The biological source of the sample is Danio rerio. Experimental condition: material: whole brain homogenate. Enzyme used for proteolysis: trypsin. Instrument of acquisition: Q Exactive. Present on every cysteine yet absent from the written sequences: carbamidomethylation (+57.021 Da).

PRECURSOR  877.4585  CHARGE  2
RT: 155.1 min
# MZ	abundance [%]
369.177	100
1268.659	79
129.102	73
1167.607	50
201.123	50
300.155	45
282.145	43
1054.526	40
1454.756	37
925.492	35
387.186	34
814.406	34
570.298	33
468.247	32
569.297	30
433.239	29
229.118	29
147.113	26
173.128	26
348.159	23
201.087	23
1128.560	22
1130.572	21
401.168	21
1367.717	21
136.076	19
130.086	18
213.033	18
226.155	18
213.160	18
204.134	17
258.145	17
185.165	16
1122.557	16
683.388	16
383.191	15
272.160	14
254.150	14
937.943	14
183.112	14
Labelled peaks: y1 +K = 147.113, y4 +SAQ = 433.239, y5 +H = 570.298, y6 +L = 683.388, y9 +ENQ = 1054.526, y10 +L = 1167.607, y11 +T = 1268.659, y12 +V = 1367.717, y13 +S = 1454.756, b2 +[+42.0106]-AS = 201.087, b3 +V = 300.155, b4 +S = 387.186, y1-H2O = 129.102, y1-NH3 = 130.086, y2-NH3 = 258.145, b3-H2O = 282.145, b4-H2O = 369.177, b5-H2O = 468.247, b6-H2O = 569.297, a3 = 272.160, internal VT-CO = 173.128, internal VT-H2O = 183.112, internal VT = 201.123
Putative peptide: [+42.0106]-ASVSVTLENQLHSAQK 99%
Chemical formula: C74H124N22O27 | Monoisotopic mass: 1752.9006 Da | Precursor mass error: +1.0 ppm | Intensity explained: 71% | Bond coverage: 10 of 15 | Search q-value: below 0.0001 | Source protein: Coiled-coil domain-containing protein 92 isoform X1 (ccdc92, A0AC58G838) | Location: 2-17 | Protein's organism: Danio rerio | Residues the ladder does not order: A1-S2, E8-Q10, S13-Q15